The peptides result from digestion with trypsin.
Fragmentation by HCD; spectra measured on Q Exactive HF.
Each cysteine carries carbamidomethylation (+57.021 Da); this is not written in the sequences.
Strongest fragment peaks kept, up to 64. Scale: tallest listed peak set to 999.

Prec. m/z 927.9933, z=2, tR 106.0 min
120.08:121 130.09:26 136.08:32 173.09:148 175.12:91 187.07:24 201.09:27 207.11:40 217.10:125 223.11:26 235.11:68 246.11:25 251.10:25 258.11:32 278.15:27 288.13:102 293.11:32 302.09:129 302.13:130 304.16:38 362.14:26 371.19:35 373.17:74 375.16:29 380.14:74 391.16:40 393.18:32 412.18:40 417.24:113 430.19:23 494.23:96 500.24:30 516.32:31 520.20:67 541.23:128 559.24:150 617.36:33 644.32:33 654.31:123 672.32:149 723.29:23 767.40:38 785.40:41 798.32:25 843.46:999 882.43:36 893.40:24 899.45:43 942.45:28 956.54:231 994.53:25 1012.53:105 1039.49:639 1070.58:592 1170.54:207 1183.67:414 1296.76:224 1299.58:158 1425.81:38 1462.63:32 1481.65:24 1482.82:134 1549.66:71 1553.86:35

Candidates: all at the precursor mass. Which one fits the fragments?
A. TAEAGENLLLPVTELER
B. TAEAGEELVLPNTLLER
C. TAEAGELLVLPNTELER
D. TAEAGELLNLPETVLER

Selected: D, TAEAGELLNLPETVLER.

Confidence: confident
Fragment matches:
173.09  b2
175.12  y1
187.07  internal GE
201.09  internal AE
258.11  internal EAG
304.16  y2
371.19  internal AGEL
373.17  b4
412.18  b5-H2O
417.24  y3
430.19  b5
516.32  y4
541.23  b6-H2O
559.24  b6
617.36  y5
644.32  a7
654.31  b7-H2O
672.32  b7
767.40  b8-H2O
785.40  b8
843.46  y7
882.43  b9-NH3
899.45  b9
956.54  y8
994.53  b10-H2O
1012.53  b10
1070.58  y9
1183.67  y10
1296.76  y11
1425.81  y12
1482.82  y13
1553.86  y14
Probable co-eluting peptide: FSASYEMPGFLMSEMK, 2+, precursor 927.91. Ions: b2 235.11, y2 278.15, b4 393.18, y4 494.23, y9 1039.49, y10 1170.54, y11 1299.58